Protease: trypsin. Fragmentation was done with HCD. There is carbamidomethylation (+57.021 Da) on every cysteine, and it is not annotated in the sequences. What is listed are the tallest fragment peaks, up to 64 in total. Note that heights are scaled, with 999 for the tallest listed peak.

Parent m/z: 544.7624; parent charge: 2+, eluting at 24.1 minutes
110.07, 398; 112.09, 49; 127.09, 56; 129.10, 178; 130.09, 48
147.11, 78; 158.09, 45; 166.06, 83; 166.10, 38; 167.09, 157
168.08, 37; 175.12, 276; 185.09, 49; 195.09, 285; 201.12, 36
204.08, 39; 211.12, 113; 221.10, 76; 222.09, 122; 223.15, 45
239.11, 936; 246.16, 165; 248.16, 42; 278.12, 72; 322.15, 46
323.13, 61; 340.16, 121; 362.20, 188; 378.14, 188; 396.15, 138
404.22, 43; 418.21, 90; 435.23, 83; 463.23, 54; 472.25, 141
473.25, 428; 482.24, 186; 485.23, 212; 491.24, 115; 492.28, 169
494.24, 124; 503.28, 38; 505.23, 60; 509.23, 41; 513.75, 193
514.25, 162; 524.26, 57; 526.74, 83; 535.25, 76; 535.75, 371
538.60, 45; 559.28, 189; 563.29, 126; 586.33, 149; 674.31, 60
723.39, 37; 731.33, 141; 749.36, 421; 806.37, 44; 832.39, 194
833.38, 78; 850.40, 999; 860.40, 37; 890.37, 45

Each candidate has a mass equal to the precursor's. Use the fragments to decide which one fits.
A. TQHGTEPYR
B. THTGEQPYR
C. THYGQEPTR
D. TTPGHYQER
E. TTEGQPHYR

B = THTGEQPYR.

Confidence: confident
Fragment assignments:
- y1 +R, 175.12
- y3 +PY, 435.23
- y4 +Q, 563.29
- y6 +GE, 749.36
- y7 +T, 850.40
- y8++ +H, 494.24
- b2 +TH, 239.11
- b3 +T, 340.16
- y1-NH3, 158.09
- y3-NH3, 418.21
- y7-H2O, 832.39
- y7-NH3, 833.38
- y8-H2O++, 485.23
- b2-H2O, 221.10
- b3-H2O, 322.15
- a2, 211.12
- prec-H2O++, 535.75
- imm H, 110.07
- imm R-NH3, 112.09